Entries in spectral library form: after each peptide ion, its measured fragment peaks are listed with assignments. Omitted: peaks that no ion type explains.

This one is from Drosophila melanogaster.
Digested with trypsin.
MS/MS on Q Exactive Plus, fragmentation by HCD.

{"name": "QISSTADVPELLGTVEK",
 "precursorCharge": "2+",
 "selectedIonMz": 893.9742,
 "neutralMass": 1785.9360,
 "ions": [[129.102,3,"y(1)-H2O"],[147.113,5,"y(1)"],[197.129,15,"int VP"],[214.155,44,"a(2)"],[224.139,4,"b(2)-H2O"],[225.123,7,"b(2)-NH3"],[242.150,23,"b(2)"],[258.145,4,"y(2)-H2O"],[276.156,3,"y(2)"],[288.119,3,"int TAD"],[311.171,5,"b(3)-H2O"],[312.155,9,"b(3)-NH3"],[329.182,7,"b(3)"],[375.151,5,"int STAD"],[375.224,5,"y(3)"],[398.203,4,"b(4)-H2O"],[416.215,3,"b(4)"],[476.271,3,"y(4)"],[499.253,3,"b(5)-H2O"],[500.236,3,"b(5)-NH3"],[533.293,18,"y(5)"],[646.379,7,"y(6)"],[685.316,5,"b(7)-H2O"],[686.302,5,"b(7)-NH3"],[703.326,5,"b(7)"],[759.465,4,"y(7)"],[784.383,9,"b(8)-H2O"],[785.376,5,"b(8)-NH3"],[802.397,4,"b(8)"],[884.969,39,"p-H2O++"],[967.544,4,"y(9)-H2O"],[985.556,100,"y(9)"],[1084.624,16,"y(10)"],[1199.652,29,"y(11)"],[1270.691,19,"y(12)"],[1371.729,9,"y(13)"],[1440.766,4,"y(14)-H2O"],[1458.767,10,"y(14)"],[1545.800,42,"y(15)"]]}
Match confidence: very high, 99%

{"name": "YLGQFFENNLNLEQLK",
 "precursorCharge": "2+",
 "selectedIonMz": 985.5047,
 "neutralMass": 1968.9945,
 "ions": [[136.076,62,"Imm-Y"],[147.113,29,"y(1)"],[186.087,44,"int GQ"],[249.160,93,"a(2)"],[260.197,25,"y(2)"],[277.155,67,"b(2)"],[299.172,22,"int LGQ"],[333.156,29,"int GQF"],[334.177,17,"b(3)"],[370.245,15,"y(3)-H2O"],[371.229,14,"y(3)-NH3"],[388.256,33,"y(3)"],[434.239,13,"a(4)"],[462.235,29,"b(4)"],[517.299,45,"y(4)"],[592.277,12,"b(5)-NH3"],[609.302,22,"b(5)"],[630.383,31,"y(5)"],[744.426,51,"y(6)"],[857.510,27,"y(7)"],[971.553,28,"y(8)"],[1085.596,60,"y(9)"],[1196.625,16,"y(10)-H2O"],[1197.616,17,"y(10)-NH3"],[1214.638,93,"y(10)"],[1361.708,100,"y(11)"],[1508.774,88,"y(12)"],[1693.860,29,"y(14)"]]}
Match confidence: very high, 99%

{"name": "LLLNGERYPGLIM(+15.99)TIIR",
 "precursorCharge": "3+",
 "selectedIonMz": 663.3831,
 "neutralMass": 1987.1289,
 "ions": [[175.119,11,"y(1)"],[199.181,64,"a(2)"],[200.140,2,"int LN-CO"],[227.176,39,"b(2)"],[228.134,4,"int LN"],[340.260,3,"b(3)"],[381.731,3,"y(6)++"],[401.287,3,"y(3)"],[502.336,6,"y(4)"],[515.310,4,"y(9)++"],[557.305,2,"b(10)++"],[585.371,4,"y(5)-CH4SO"],[642.894,2,"y(11)-CH4SO++"],[649.372,13,"y(5)"],[674.894,4,"y(11)++"],[698.455,5,"y(6)-CH4SO"],[735.924,8,"y(13)-CH4SO++"],[739.414,4,"y(12)++"],[762.453,6,"y(6)"],[767.924,25,"y(13)++"],[792.947,27,"y(14)-CH4SO++"],[816.437,3,"y(14)-NH3++"],[824.946,56,"y(14)++"],[849.488,52,"y(15)-CH4SO++"],[872.482,3,"y(15)-H2O++"],[872.975,7,"y(15)-NH3++"],[881.488,100,"y(15)++"],[906.033,9,"y(16)-CH4SO++"],[932.560,2,"y(8)"],[938.031,8,"y(16)++"],[959.531,2,"b(8)"],[965.614,2,"y(9)-CH4SO"],[1029.615,4,"y(9)"],[1113.608,4,"b(10)"],[1226.691,5,"b(11)"]]}
Match confidence: very high, 99%

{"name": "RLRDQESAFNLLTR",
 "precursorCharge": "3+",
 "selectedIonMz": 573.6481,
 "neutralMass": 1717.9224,
 "ions": [[120.081,50,"Imm-F"],[158.092,12,"y(1)-NH3"],[175.119,66,"y(1)"],[200.139,15,"int NL-CO"],[228.135,13,"int NL"],[262.651,11,"b(4)-NH3++"],[271.164,100,"b(4)++"],[276.167,10,"y(2)"],[389.251,13,"y(3)"],[399.715,17,"b(6)++"],[502.335,13,"y(4)"],[567.644,31,"p-H2O+++"],[567.974,47,"p-NH3+++"],[609.306,28,"b(10)++"],[616.378,16,"y(5)"],[652.352,10,"b(5)-NH3"],[665.848,21,"b(11)++"],[722.391,14,"b(12)++"],[763.444,12,"y(6)"],[834.484,10,"y(7)"],[921.517,20,"y(8)"],[939.463,10,"b(8)-NH3"],[1178.617,27,"y(10)"]]}
Match confidence: very high, 99%

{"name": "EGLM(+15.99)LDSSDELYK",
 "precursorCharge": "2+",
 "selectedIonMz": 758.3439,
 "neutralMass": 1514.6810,
 "ions": [[129.102,47,"y(1)-H2O"],[130.086,19,"y(1)-NH3"],[136.076,33,"Imm-Y"],[147.113,37,"y(1)"],[169.061,6,"b(2)-H2O"],[187.071,18,"b(2)"],[233.132,10,"int LM(+15.99)-CO"],[261.127,19,"int LM(+15.99)"],[282.145,17,"b(3)-H2O"],[300.156,16,"b(3)"],[310.176,31,"y(2)"],[376.153,9,"int M(+15.99)LD"],[423.260,12,"y(3)"],[429.181,100,"b(4)-H2O"],[447.191,19,"b(4)"],[542.265,10,"b(5)-H2O"],[552.303,12,"y(4)"],[576.775,10,"y(10)-CH4SO++"],[608.774,16,"y(10)++"],[667.330,8,"y(5)"],[726.350,16,"p-CH4SO++"],[749.347,11,"p-H2O++"],[754.358,13,"y(6)"],[841.394,39,"y(7)"],[956.421,86,"y(8)"],[1069.505,72,"y(9)"],[1152.541,9,"y(10)-CH4SO"],[1216.539,19,"y(10)"]]}
Match confidence: high, 90%